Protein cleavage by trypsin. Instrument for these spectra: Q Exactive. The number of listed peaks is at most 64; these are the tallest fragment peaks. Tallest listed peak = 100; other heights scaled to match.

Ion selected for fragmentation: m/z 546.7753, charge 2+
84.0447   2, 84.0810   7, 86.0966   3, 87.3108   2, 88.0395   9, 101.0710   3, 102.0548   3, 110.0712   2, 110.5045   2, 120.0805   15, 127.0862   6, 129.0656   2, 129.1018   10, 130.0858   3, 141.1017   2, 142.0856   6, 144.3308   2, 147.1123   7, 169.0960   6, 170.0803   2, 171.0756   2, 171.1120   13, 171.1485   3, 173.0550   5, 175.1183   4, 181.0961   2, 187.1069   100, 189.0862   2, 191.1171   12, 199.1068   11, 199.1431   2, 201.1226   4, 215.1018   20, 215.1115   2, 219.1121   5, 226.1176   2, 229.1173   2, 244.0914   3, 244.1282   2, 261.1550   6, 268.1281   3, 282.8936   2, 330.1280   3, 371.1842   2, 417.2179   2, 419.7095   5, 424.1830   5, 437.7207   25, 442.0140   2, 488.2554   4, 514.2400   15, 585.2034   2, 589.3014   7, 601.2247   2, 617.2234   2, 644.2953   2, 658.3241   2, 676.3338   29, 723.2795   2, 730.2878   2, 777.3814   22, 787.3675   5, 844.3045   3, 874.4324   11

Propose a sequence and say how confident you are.
* FAPTSTANQR (secure)

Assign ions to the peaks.
ion	m/z
y1 +R	175.1183
y4 +ANQ	488.2554
y5 +T	589.3014
y7 +TS	777.3814
y8 +P	874.4324
y8++	437.7207
b2 +FA	219.1121
b7	676.3338
a2	191.1171
imm. Q-NH3	84.0447
imm. Q	101.0710
imm. F	120.0805